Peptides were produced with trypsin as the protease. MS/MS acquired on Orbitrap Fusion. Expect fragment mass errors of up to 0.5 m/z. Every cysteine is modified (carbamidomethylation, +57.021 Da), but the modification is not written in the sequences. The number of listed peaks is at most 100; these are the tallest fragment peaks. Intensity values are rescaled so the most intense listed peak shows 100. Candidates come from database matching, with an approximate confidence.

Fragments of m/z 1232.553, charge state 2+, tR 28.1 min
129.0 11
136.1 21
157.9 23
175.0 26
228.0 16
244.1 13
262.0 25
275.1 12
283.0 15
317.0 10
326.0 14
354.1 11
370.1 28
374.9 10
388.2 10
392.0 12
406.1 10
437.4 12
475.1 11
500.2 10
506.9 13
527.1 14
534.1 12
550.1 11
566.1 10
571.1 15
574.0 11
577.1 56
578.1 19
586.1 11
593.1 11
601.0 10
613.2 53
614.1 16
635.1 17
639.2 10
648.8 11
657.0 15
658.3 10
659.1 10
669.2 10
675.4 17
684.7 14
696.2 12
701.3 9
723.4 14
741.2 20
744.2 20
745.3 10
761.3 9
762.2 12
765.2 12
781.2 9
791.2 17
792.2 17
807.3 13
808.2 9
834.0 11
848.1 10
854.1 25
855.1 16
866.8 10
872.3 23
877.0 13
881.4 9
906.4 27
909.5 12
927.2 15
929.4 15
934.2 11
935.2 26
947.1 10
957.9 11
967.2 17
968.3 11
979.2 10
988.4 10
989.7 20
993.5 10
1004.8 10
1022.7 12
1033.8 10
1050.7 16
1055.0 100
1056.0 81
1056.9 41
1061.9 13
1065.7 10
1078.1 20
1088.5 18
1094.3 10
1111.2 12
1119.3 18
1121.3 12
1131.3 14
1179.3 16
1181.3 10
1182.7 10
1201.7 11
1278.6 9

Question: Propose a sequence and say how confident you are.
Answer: LGTYDGHQGAVWCLDVDWESR
Assignment confidence: high, 99%
Other contenders: none found

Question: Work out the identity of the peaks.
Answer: 136.1 (immonium Y) | 175.0 (y1) | 244.1 (a3 or y2-H2O) | 262.0 (y2) | 550.1 (b5) | 577.1 (y4) | 578.1 (y4 M+1) | 744.2 (b7) | 745.3 (b7 M+1) | 791.2 (y6) | 872.3 (b8) | 906.4 (y7) | 929.4 (b9 or y15 2+) | 957.9 (y16 2+) | 1179.3 (y9)

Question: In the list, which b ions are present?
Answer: b5, b7 and b8.